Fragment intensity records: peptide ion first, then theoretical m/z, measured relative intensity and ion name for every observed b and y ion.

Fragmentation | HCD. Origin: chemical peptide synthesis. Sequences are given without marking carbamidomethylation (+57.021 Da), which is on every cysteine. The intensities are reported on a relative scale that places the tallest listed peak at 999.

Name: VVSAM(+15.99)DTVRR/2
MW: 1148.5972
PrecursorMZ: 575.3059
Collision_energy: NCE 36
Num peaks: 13
175.119 999 y1
199.144 791 b2
286.176 280 b3
323.685 108 y5++
331.220 35 y2
430.288 51 y3
432.721 88 y7++
476.237 339 y8++
525.772 237 y9++
531.336 538 y4
646.363 164 y5
951.468 138 y8
975.493 61 b9

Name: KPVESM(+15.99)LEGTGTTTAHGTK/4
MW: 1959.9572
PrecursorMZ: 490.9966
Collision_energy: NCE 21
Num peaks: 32
147.113 17 y1
226.155 8 b2
325.223 14 b3
325.502 19 y10+++
344.509 21 y11+++
344.670 136 b6++
358.190 22 y7++
387.523 15 y12+++
401.212 87 b7++
408.714 40 y8++
425.218 94 y13+++
437.225 169 y9++
442.241 15 y4
454.266 35 b4
465.734 264 b8++
474.229 25 y14+++
487.749 111 y10++
494.244 32 b9++
503.240 27 y15+++
516.259 999 y11++
541.298 57 b5
573.279 30 b11++
580.781 311 y12++
611.628 20 y18+++
614.326 30 y6
637.323 200 y13++
688.333 307 b6
715.373 36 y7
801.417 129 b7
816.421 20 y8
873.442 25 y9
930.460 18 b8

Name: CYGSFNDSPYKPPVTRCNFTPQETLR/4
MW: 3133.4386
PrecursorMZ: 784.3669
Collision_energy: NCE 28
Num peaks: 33
175.119 29 y1
324.101 208 b2
372.206 29 y6++
381.123 124 b3
468.155 33 b4
573.626 10 y14+++
605.977 161 y15+++
615.223 9 b5
633.301 11 y10++
648.676 24 y16+++
711.351 10 y11++
735.381 48 y18+++
743.405 52 y6
761.875 16 y12++
764.392 154 y19+++
802.734 37 y20+++
840.748 95 y21+++
844.293 17 b7
844.452 17 y7
859.936 107 y14++
889.771 146 y22+++
908.462 765 y15++
918.782 151 y23+++
931.325 15 b8
937.789 999 y24+++
972.510 54 y16++
987.450 15 b25+++
992.143 102 y25+++
1054.041 30 y17++
1102.568 94 y18++
1146.084 34 y19++
1191.441 15 b10
1203.597 18 y20++

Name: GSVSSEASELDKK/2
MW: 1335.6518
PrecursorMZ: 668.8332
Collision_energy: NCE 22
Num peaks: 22
147.113 231 y1
244.129 125 b3
275.208 999 y2
331.161 284 b4
390.235 98 y3
503.319 155 y4
503.756 94 y9++
547.272 891 y10++
596.806 682 y11++
618.273 95 b7
632.361 139 y5
640.322 178 y12++
705.305 28 b8
719.393 410 y6
790.430 473 y7
834.348 92 b9
919.473 318 y8
947.432 111 b10
1006.505 513 y9
1062.459 576 b11
1093.537 611 y10
1190.554 110 b12

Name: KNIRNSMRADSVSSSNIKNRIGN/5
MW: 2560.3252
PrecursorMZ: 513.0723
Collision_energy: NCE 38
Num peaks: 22
133.061 343 y1
190.082 50 y2
282.153 50 b7+++
334.187 38 b8+++
351.206 154 y6++
396.208 46 b10+++
407.748 86 y7++
425.219 107 b11+++
459.267 176 y4
487.253 74 b13+++
551.802 104 y10++
573.303 999 y16+++
573.310 999 y5
593.809 270 b10++
595.318 135 y11++
637.325 149 b11++
686.859 108 b12++
701.405 775 y6
730.375 123 b13++
773.891 72 b14++
814.489 114 y7
874.429 91 b16++